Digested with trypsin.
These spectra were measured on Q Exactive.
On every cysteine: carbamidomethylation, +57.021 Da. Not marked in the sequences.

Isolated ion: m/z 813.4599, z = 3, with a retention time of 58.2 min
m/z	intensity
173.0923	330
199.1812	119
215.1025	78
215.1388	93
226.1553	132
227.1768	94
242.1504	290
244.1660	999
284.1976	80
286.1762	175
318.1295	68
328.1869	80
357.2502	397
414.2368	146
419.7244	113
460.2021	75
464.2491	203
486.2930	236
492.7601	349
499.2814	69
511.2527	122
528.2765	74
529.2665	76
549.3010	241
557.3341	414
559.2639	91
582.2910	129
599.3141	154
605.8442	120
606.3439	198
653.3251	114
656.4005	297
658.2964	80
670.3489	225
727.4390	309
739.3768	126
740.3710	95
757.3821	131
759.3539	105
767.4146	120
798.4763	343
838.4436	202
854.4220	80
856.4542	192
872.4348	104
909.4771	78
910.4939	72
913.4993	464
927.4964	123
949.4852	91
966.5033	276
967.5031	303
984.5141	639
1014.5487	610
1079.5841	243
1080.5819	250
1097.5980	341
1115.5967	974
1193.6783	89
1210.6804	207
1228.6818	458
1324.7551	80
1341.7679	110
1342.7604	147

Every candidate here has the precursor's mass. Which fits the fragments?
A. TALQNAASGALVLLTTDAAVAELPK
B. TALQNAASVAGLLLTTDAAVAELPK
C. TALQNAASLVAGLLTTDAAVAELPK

B, peptide TALQNAASVAGLLLTTDAAVAELPK. Per candidate, the matched b and y ions number 21 for A, 24 for B and 21 for C.

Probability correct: 99%
Peak identities: y2 = 244.1660 | y3 = 357.2502 | y4 = 486.2930 | y5 = 557.3341 | y6 = 656.4005 | y7 = 727.4390 | y8 = 798.4763 | y9 = 913.4993 | y10 = 1014.5487 | y11 = 1115.5967 | y12 = 1228.6818 | y13 = 1341.7679 | b2 = 173.0923 | b3 = 286.1762 | b4 = 414.2368 | b5 = 528.2765 | b6 = 599.3141 | b7 = 670.3489 | b8 = 757.3821 | b9 = 856.4542 | b10 = 927.4964 | b11 = 984.5141 | b12 = 1097.5980 | b13 = 1210.6804 | y2-H2O = 226.1553 | y11-H2O²⁺ = 549.3010 | y12-H2O²⁺ = 605.8442 | b5-NH3 = 511.2527 | b6-NH3 = 582.2910 | b7-NH3 = 653.3251 | b8-H2O = 739.3768 | b9-H2O = 838.4436 | b10-H2O = 909.4771 | b11-H2O = 966.5033 | b12-H2O = 1079.5841 | b12-NH3 = 1080.5819 | int LL-CO = 199.1812 | int LT = 215.1388 | int LL = 227.1768 | int LQ = 242.1504 | int GLL = 284.1976 | int TTD = 318.1295 | b11-H2O 13C = 967.5031 | y13 13C = 1342.7604